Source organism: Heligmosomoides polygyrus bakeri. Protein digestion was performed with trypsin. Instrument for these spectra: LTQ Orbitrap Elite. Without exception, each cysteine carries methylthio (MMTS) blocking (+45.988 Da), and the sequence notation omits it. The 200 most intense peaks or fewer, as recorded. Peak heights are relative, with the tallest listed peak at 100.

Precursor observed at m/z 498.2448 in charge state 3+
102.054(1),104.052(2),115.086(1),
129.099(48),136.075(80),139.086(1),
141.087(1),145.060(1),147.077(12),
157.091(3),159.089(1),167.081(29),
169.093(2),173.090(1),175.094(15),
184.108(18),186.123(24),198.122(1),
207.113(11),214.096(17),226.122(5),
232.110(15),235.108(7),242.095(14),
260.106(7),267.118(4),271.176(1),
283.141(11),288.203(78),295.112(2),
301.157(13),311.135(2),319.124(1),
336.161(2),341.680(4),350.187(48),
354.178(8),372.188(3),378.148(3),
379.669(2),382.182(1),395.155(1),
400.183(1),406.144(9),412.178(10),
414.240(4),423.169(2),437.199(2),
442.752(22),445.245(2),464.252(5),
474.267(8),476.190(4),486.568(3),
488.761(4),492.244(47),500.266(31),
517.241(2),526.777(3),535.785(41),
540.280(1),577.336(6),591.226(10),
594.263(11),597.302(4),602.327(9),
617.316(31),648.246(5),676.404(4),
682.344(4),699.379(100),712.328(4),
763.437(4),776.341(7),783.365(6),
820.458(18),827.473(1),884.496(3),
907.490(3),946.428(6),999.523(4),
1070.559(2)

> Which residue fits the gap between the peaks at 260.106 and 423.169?
With a residue mass of 163.063, tyrosine (Y) matches the gap of 163.063.

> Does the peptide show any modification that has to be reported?
None.

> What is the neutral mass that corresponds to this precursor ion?
It is 1491.713 Da, since (m/z − 1.00728) × 3 gives that value.

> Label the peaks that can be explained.
- y6, 699.379
- imm Y, 136.075
- y2, 288.203
- prec-H2O 3+, 492.244
- y10 2+, 535.785
- y9 2+, 500.266
- y11 2+, 617.316
- GK internal, 186.123
- y8 2+, 442.752
- a2, 232.110
- b2-H2O, 242.095
- YA-CO internal, 207.113
- b11-H2O 2+, 594.263
- b5-H2O, 591.226
- b3-NH3, 406.144
- y5, 602.327
- y4, 474.267
- b2, 260.106
- YA internal, 235.108
- b7-H2O, 776.341
- b6-H2O, 648.246
- y6-NH3 2+, 341.680
- MY-CO internal, 267.118
- y7 2+, 414.240
- y9, 999.523
- y8, 884.496
- ADGK internal, 372.188
- y10-H2O 2+, 526.777
- b3, 423.169
- b8-H2O 2+, 437.199
- MY internal, 295.112
- y10, 1070.559
- imm M, 104.052
- y2-NH3, 271.176
- y7, 827.473

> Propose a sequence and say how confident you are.
QMYADGKPQADIR, 0.99